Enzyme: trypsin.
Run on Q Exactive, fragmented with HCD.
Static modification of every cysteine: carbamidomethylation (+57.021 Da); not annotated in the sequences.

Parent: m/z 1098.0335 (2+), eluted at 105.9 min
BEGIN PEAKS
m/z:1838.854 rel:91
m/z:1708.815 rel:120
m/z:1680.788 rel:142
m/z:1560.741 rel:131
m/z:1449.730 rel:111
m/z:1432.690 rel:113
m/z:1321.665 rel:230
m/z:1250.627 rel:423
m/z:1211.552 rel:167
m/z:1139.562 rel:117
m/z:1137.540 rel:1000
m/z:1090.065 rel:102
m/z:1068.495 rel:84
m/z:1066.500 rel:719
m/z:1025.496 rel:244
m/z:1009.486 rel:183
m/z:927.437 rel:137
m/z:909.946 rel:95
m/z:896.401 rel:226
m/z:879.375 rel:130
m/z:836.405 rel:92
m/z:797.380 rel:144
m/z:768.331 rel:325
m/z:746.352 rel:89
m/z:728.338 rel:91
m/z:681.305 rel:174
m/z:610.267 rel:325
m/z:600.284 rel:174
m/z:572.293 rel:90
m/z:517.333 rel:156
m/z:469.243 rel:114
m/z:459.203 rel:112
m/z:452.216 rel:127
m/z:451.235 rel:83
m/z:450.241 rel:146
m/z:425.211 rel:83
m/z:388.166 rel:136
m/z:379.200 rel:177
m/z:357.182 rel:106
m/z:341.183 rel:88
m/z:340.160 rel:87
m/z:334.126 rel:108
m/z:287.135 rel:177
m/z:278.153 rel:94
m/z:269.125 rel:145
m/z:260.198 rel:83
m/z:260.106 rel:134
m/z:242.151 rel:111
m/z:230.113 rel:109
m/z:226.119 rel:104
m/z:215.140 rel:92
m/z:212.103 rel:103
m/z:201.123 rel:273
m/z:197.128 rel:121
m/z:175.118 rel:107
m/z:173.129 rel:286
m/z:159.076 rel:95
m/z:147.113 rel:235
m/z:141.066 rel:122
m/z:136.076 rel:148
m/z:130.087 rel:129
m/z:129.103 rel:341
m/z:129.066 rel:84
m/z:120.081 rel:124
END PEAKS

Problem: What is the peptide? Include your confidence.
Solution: TVGTQMQQAIAGIQSACATMK
Confidence: 99%

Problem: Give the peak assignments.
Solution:
- int(AG), 129.066
- y(1)-H2O, 129.103
- y(1)-NH3, 130.087
- int(GT-H2O), 141.066
- y(1), 147.113
- int(GT), 159.076
- a(2), 173.129
- b(2), 201.123
- int(TQ-H2O), 212.103
- int(TQ), 230.113
- int(IQ), 242.151
- int(QM), 260.106
- int(GTQ-H2O), 269.125
- y(2), 278.153
- int(GTQ), 287.135
- b(4)-H2O, 341.183
- y(3), 379.200
- int(QMQ), 388.166
- y(4), 450.241
- int(MQQA), 459.203
- b(5)-H2O, 469.243
- b(6)-H2O, 600.284
- y(5), 610.267
- y(6), 681.305
- b(7)-H2O, 728.338
- b(7), 746.352
- y(7), 768.331
- y(8)-NH3, 879.375
- y(8), 896.401
- y(17)-H2O++, 909.946
- b(9)-H2O, 927.437
- y(9), 1009.486
- y(10), 1066.500
- y(11), 1137.540
- y(12), 1250.627
- y(13), 1321.665
- y(14)-NH3, 1432.690
- y(14), 1449.730
- y(15)-NH3, 1560.741
- y(16), 1708.815

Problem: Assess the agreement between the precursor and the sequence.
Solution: Theoretical m/z = 1098.0345, thus error = -0.9 ppm.

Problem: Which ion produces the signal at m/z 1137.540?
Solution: m/z 1137.540 corresponds to y(11), i.e. the last 11 residues (AGIQSACATMK), charge 1+.